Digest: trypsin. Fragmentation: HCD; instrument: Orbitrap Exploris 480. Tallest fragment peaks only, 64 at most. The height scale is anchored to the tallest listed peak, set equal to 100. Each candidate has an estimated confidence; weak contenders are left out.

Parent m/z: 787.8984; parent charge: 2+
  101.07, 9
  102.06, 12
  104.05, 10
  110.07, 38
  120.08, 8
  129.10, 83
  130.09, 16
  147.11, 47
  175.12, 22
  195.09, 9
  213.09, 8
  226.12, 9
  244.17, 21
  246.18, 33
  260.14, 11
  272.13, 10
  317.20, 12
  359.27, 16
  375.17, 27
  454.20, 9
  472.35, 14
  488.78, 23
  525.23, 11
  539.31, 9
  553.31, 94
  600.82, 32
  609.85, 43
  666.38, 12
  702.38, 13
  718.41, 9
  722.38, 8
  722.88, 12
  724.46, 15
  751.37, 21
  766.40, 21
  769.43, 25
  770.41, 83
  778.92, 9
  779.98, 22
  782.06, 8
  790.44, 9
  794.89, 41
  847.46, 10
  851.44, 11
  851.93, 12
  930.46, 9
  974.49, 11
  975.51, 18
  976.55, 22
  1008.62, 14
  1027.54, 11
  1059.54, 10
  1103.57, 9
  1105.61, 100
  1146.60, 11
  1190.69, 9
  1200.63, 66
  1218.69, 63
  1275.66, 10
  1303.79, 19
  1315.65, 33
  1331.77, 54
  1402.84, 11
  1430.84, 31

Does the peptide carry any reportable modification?
Nope.

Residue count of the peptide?
It contains 12 residues.

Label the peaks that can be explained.
175.12 → y1
718.41 → y5
847.46 → y6
975.51 → y7
1103.57 → y8
1200.63 → y9
600.82 → y9++
1315.65 → y10
722.38 → y11++
260.14 → b2
375.17 → b3
101.07 → imm. Q
102.06 → imm. E
104.05 → imm. M
722.88 → y11++ 13C

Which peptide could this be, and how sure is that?
MKDPQQEMWIIR
Assignment confidence: 99%
Other possibilities: n/a

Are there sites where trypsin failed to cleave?
The sequence shows 1: after K2.

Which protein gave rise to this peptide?
Thiamine diphosphokinase (DEACI_0842, A0A8S0W9P0), residues 129 to 140.

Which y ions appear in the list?
y1, y5, y6, y7, y8, y9, y10 and y11.